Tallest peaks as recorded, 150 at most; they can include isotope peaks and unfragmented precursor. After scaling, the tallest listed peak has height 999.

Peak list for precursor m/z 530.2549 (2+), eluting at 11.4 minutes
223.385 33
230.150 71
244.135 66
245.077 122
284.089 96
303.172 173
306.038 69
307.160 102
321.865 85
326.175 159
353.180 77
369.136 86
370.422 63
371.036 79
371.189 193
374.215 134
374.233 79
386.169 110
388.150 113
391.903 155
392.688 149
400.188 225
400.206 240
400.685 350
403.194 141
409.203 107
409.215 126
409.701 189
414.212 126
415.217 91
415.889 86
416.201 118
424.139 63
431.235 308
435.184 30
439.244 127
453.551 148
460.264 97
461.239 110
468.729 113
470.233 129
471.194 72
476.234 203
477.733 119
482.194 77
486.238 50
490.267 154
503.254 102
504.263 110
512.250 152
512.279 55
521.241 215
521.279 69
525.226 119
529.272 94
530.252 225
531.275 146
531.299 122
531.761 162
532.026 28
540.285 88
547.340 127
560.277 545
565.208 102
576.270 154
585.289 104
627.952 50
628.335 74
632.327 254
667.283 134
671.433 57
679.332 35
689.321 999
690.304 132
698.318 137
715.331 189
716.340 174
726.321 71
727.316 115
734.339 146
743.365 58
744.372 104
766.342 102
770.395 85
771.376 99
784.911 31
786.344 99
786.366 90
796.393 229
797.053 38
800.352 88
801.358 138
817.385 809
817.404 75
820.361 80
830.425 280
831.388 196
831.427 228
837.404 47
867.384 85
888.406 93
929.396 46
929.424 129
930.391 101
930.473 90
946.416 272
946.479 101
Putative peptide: LEQEEQQR
Certainty: 0.99
Monoisotopic mass: 1058.4993 Da; Explained intensity: 32%; Bonds covered: 6 of 7; Species: Homo sapiens; Stretches of unproven order: Q7-R8
Annotated peaks: [(303.172, "y2 +QR"), (431.235, "y3 +Q"), (560.277, "y4 +E"), (689.321, "y5 +E"), (817.385, "y6 +Q"), (946.416, "y7 +E"), (371.189, "b3 +LEQ"), (414.212, "y3-NH3"), (800.352, "y6-NH3"), (400.188, "y6-H2O++"), (400.685, "y6-NH3++"), (929.396, "y7-NH3"), (353.180, "b3-H2O"), (867.384, "b7-H2O"), (521.241, "parent-H2O++"), (530.252, "parent++")]

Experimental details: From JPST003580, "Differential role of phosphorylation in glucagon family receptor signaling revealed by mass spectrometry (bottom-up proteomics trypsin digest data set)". The biological source of the sample is Homo sapiens. Conditions of this sample: strain: FreeStyle 293-F; material: cells; treatment: biotinylated GCGR agonist; dose: 1 µM; time: 10 min. Proteins were digested with trypsin.